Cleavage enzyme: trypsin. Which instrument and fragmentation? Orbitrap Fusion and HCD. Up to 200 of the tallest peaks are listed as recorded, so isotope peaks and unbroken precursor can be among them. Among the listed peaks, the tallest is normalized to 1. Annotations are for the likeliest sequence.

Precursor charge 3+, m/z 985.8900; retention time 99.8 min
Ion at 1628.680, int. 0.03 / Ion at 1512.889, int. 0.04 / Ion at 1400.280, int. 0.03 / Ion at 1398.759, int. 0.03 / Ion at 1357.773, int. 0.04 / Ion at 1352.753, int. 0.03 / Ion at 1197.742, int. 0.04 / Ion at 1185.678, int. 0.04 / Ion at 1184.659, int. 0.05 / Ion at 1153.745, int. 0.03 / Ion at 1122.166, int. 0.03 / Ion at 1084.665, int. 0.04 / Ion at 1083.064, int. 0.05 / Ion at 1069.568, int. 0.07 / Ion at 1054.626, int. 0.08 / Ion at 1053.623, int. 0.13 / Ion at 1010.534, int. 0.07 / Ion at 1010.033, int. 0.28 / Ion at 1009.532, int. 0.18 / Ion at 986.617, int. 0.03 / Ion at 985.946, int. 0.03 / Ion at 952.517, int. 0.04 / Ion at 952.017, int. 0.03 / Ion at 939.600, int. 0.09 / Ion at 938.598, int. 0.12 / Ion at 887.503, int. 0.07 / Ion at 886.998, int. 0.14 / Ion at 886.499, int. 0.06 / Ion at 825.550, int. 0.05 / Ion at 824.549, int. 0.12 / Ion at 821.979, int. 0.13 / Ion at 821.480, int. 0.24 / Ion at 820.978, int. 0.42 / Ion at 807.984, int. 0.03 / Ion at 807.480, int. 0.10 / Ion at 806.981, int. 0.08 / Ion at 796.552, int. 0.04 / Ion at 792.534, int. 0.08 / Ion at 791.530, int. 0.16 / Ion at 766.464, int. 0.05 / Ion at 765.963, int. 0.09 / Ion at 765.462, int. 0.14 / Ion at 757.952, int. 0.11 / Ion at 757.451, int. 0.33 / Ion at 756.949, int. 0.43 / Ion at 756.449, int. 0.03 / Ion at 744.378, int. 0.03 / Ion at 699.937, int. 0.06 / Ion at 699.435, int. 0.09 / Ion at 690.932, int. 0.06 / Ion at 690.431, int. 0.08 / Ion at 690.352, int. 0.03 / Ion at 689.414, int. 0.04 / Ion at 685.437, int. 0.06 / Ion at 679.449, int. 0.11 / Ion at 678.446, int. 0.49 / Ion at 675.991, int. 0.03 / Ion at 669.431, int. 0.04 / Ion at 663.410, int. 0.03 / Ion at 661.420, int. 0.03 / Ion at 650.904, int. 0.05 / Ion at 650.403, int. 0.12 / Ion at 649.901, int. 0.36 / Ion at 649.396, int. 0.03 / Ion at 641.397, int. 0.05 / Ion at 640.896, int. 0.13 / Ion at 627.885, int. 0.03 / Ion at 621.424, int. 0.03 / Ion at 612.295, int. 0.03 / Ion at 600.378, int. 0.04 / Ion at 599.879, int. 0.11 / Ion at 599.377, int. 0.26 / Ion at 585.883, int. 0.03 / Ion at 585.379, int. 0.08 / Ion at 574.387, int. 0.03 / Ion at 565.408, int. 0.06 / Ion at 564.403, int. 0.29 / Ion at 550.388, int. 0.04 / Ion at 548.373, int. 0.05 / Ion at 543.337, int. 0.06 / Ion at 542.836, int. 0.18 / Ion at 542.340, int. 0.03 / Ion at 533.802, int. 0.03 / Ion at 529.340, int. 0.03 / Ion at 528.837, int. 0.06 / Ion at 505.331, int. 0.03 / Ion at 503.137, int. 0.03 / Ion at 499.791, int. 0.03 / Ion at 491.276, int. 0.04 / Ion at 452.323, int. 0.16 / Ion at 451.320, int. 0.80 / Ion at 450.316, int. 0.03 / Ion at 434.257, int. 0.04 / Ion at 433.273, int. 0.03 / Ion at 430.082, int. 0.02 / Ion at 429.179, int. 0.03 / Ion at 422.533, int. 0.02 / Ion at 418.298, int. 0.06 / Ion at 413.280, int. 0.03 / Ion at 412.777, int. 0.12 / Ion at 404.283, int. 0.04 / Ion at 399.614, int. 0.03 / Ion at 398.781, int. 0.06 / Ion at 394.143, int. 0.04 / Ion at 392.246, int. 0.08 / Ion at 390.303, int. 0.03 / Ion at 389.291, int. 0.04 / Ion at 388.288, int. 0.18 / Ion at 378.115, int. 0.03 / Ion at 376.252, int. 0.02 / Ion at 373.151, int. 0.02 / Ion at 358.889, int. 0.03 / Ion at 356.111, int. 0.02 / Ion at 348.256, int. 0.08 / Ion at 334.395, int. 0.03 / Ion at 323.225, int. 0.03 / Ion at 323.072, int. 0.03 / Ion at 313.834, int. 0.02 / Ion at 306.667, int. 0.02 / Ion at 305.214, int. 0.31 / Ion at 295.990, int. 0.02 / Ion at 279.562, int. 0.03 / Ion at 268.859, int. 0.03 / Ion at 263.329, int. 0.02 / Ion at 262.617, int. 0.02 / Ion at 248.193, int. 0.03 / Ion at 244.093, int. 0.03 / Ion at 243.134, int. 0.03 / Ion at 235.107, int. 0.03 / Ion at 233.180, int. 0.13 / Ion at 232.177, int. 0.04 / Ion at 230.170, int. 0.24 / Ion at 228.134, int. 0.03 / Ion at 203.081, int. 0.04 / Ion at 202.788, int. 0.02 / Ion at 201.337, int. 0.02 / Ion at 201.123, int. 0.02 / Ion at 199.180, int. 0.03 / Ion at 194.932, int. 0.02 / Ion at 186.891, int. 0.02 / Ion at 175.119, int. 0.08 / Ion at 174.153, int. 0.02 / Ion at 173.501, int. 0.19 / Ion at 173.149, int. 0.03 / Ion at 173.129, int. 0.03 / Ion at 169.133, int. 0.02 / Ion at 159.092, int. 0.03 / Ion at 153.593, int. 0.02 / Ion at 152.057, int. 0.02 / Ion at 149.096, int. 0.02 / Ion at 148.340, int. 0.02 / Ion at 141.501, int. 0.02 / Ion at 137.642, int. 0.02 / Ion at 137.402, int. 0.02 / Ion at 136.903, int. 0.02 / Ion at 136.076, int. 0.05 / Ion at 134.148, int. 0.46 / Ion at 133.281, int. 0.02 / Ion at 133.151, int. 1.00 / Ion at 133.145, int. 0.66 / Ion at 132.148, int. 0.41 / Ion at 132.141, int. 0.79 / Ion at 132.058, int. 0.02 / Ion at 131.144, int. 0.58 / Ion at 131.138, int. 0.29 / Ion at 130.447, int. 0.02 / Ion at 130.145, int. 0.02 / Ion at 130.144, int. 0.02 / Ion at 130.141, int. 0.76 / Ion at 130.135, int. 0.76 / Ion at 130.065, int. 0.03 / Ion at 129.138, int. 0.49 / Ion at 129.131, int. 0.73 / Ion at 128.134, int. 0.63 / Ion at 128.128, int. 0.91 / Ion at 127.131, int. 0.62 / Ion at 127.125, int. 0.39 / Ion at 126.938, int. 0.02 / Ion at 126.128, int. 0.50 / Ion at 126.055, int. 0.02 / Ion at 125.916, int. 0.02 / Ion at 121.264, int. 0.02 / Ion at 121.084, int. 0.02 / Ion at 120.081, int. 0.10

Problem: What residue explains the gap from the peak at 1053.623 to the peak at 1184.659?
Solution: The residue mass of methionine (M) is 131.040, which matches the gap of 131.036.

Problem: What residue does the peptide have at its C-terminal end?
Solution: Lysine, i.e. K.

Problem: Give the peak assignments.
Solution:
- y1, 451.320
- y2, 564.403
- y3, 678.446
- y4, 791.530
- y5, 938.598
- y6, 1053.623
- y7, 1184.659
- b1, 392.246
- b2, 824.549
- b2++, 412.777
- b4, 1084.665
- b4++, 542.836
- b5, 1197.742
- b5++, 599.377
- b6++, 649.901
- b7++, 699.435
- b8, 1512.889
- b8++, 756.949
- b9++, 820.978
- b10++, 886.499
- b11++, 952.017
- b12++, 1009.532
- b13++, 1083.064
- y3-NH3, 661.420
- b6-H2O++, 640.896
- b7-H2O++, 690.431
- a2, 796.552
- int(TV-CO), 173.129
- int(TV), 201.123
- int(IN), 228.134
- int(DQ), 244.093
- int(MMD), 378.115
- int(MDF), 394.143
- imm F, 120.081
- imm Y, 136.076
- whole tag, 305.214
- tag reporter, 126.128
- tag reporter, 127.125
- tag reporter, 127.131
- tag reporter, 128.128
- tag reporter, 128.134
- tag reporter, 129.131
- tag reporter, 129.138
- tag reporter, 130.135
- tag reporter, 130.141
- tag reporter, 130.144
- tag reporter, 130.145
- tag reporter, 131.138
- tag reporter, 131.144
- tag reporter, 132.141
- tag reporter, 132.148
- tag reporter, 133.145
- tag reporter, 133.151
- tag reporter, 134.148
- imm F isotope, 121.084
- b2++ isotope, 413.280
- y1 isotope, 452.323
- b4++ isotope, 543.337
- y2 isotope, 565.408
- b5++ isotope, 599.879
- b5++ 2nd isotope, 600.378
- b6-H2O++ isotope, 641.397
- b6++ isotope, 650.403
- b6++ 2nd isotope, 650.904
- y3 isotope, 679.449
- b7-H2O++ isotope, 690.932
- b7++ isotope, 699.937
- b8++ isotope, 757.451
- b8++ 2nd isotope, 757.952
- y4 isotope, 792.534
- b9++ isotope, 821.480
- b9++ 2nd isotope, 821.979
- b2 isotope, 825.550
- y5 isotope, 939.600
- b11++ isotope, 952.517
- b12++ isotope, 1010.033
- b12++ 2nd isotope, 1010.534
- y6 isotope, 1054.626

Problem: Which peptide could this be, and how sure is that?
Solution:
* (tmtpro)-SK(tmtpro)PYLTVDQMMDFINLK(tmtpro) - 99%

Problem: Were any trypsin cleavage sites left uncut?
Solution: None.

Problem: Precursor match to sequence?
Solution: m/z calculated: 985.8883. Resulting error: +1.7 ppm.